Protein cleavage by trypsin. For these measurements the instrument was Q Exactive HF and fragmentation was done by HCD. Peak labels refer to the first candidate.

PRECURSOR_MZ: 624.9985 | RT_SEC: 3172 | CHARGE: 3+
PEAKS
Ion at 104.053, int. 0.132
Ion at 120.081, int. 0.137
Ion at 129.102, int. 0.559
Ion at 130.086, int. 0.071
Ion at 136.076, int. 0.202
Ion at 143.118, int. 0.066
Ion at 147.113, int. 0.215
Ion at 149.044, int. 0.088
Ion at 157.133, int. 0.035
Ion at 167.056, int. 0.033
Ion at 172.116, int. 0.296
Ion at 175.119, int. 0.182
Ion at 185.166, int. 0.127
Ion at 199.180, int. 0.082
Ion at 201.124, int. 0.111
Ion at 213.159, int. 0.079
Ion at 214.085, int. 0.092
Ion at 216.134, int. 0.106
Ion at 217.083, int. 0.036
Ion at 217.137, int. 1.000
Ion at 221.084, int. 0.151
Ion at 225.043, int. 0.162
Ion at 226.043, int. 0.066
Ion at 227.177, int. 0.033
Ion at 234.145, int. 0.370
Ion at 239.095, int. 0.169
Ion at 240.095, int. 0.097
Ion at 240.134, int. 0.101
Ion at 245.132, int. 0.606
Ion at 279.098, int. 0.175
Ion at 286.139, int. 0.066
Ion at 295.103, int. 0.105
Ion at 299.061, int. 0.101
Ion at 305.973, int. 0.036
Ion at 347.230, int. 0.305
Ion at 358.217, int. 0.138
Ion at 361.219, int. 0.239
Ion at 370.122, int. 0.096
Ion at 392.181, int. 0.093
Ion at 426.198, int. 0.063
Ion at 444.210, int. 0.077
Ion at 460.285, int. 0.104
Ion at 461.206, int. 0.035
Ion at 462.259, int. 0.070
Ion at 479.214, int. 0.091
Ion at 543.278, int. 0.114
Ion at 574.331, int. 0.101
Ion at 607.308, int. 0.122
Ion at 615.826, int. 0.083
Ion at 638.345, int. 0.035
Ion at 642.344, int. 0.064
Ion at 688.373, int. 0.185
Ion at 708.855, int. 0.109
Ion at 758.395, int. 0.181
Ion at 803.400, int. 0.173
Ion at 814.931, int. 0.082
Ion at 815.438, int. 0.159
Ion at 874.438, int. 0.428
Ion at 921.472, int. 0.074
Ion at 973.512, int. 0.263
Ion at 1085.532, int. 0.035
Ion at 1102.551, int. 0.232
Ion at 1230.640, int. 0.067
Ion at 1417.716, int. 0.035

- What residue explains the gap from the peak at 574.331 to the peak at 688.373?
  Gap: 114.042 | Match: asparagine (N) | Residue mass: 114.043

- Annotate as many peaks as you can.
  104.053 -> immonium M, 175.119 -> y1, 185.166 -> internal-IV-CO, 199.180 -> internal-LI-CO, 213.159 -> internal-IV, 217.137 -> a2, 227.177 -> internal-LI, 245.132 -> b2, 286.139 -> internal-VGE, 358.217 -> b3, 361.219 -> y3, 444.210 -> internal-GEKE, 460.285 -> y4, 574.331 -> y5, 607.308 -> y11-NH3++, 615.826 -> y11++, 688.373 -> y6, 708.855 -> y13++, 758.395 -> y14++, 803.400 -> y7, 814.931 -> y15++, 815.438 -> y15++ isotope, 874.438 -> y8, 973.512 -> y9, 1085.532 -> y10-NH3, 1102.551 -> y10, 1230.640 -> y11

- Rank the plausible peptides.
  MLIVGEKEVADNNVSVR
Est. probability: 99%
Runners-up: -

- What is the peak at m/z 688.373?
  The m/z 688.373 peak is y6, meaning the last 6 residues (NNVSVR), charge 1+.

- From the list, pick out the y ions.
  y1, y3, y4, y5, y6, y7, y8, y9, y10, y11, y13, y14 and y15.

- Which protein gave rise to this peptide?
  Threonine--tRNA ligase (thrS, Q189B8), residues 591 to 607.